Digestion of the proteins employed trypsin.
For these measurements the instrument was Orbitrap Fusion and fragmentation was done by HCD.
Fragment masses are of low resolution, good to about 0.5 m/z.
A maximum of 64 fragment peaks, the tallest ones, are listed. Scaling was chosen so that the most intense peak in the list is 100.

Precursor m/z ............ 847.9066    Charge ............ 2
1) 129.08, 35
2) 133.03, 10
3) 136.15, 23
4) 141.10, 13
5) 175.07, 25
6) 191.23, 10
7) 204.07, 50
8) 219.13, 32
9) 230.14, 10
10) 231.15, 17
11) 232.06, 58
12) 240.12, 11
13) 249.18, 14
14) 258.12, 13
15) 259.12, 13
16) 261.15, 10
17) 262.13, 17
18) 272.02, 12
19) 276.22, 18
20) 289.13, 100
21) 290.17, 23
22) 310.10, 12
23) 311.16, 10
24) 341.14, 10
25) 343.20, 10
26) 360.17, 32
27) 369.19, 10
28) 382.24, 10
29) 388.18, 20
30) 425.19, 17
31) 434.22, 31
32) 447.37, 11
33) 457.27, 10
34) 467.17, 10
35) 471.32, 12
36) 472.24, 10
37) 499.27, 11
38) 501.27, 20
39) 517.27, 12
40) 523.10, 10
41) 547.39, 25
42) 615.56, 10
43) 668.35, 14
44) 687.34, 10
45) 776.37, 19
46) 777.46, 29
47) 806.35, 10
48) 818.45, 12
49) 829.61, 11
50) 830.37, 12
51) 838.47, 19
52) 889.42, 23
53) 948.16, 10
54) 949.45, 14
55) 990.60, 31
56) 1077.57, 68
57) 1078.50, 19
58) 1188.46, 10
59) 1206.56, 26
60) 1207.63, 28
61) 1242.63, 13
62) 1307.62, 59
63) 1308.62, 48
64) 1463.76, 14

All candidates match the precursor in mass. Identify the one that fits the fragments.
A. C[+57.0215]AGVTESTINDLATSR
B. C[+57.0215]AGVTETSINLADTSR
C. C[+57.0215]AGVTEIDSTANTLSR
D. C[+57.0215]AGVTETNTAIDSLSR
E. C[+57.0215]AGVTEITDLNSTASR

A, which is C[+57.0215]AGVTESTINDLATSR.

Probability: 99%
Matched peaks: y1 at 175.07, y2 at 262.13, y4 at 434.22, y5 at 547.39, y7 at 776.37, y8 at 889.42, y9 at 990.60, y10 at 1077.57, y11 at 1206.56, y12 at 1307.62, y14 at 1463.76, b2 at 232.06, b3 at 289.13, b4 at 388.18, b8 at 806.35, b7-H2O at 687.34, a1 at 133.03, a2 at 204.07, a3 at 261.15, a4 at 360.17, y10 iso1 at 1078.50, y12 iso1 at 1308.62